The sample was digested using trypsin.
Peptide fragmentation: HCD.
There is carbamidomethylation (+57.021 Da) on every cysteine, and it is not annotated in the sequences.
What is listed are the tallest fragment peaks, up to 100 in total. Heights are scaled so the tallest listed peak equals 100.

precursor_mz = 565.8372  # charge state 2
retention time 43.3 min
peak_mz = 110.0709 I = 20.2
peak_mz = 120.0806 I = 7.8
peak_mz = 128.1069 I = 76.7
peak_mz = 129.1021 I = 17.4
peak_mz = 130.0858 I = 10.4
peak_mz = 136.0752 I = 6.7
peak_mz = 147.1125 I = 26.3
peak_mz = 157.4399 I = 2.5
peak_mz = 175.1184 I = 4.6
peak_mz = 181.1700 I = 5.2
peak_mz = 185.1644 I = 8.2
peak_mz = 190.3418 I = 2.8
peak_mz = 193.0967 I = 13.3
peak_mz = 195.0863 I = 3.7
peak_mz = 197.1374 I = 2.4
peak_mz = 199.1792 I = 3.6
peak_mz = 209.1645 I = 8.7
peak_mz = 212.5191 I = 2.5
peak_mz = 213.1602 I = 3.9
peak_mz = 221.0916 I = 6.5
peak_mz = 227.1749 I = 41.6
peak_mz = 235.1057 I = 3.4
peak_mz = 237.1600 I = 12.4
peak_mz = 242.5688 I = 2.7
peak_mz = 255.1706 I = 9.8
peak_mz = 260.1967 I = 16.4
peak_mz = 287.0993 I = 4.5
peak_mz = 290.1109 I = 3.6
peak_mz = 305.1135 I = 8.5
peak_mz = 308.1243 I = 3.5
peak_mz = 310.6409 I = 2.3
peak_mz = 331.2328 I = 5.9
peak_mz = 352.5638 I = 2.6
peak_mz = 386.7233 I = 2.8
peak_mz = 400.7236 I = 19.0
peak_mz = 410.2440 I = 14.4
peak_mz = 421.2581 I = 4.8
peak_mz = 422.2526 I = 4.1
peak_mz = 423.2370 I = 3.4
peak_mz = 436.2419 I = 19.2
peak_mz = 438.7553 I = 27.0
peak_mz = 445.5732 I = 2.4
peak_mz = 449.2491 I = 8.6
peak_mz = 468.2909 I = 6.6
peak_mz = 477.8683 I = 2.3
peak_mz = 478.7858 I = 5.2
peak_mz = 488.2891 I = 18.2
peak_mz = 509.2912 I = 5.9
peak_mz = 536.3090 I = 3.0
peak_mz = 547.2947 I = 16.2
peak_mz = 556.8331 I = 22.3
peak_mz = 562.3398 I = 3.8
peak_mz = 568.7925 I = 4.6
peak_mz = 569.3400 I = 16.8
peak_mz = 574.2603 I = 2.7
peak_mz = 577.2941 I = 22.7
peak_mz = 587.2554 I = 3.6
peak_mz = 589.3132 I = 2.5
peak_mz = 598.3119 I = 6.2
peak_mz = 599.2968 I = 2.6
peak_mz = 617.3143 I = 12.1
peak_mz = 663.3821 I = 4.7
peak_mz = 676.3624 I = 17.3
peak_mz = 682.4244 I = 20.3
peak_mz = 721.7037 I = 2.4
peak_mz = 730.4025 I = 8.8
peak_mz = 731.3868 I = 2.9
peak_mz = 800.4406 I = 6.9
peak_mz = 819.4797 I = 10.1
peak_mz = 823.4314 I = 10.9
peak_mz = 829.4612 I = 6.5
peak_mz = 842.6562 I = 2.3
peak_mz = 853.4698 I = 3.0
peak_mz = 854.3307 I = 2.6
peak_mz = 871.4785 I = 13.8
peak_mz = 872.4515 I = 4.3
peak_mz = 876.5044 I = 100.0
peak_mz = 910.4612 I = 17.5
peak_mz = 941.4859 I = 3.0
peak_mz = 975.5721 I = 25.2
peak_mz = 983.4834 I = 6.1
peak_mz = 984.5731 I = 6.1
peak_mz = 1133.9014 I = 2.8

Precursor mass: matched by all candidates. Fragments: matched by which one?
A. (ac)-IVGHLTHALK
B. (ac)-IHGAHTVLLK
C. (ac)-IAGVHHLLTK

Candidate A. Ion matches (b and y): 20 for A, 7 for B and 4 for C.

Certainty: near certain
Peak identities: 147.1125 = y1 +K; 260.1967 = y2 +L; 331.2328 = y3 +A; 468.2909 = y4 +H; 569.3400 = y5 +T; 682.4244 = y6 +L; 819.4797 = y7 +H; 410.2440 = y7^2; 876.5044 = y8 +G; 438.7553 = y8^2; 975.5721 = y9 +V; 488.2891 = y9^2; 255.1706 = b2 +(ac)-IV; 449.2491 = b4 +GH; 562.3398 = b5 +L; 663.3821 = b6 +T; 800.4406 = b7 +H; 400.7236 = b7^2; 871.4785 = b8 +A; 436.2419 = b8^2; 129.1021 = y1-18; 130.0858 = y1-17; 237.1600 = b2-18; 853.4698 = b8-18; 128.1069 = a1; 227.1749 = a2; 421.2581 = a4; 556.8331 = p-18^2; 195.0863 = GH internal; 423.2370 = LTHA internal; 110.0709 = Imm-H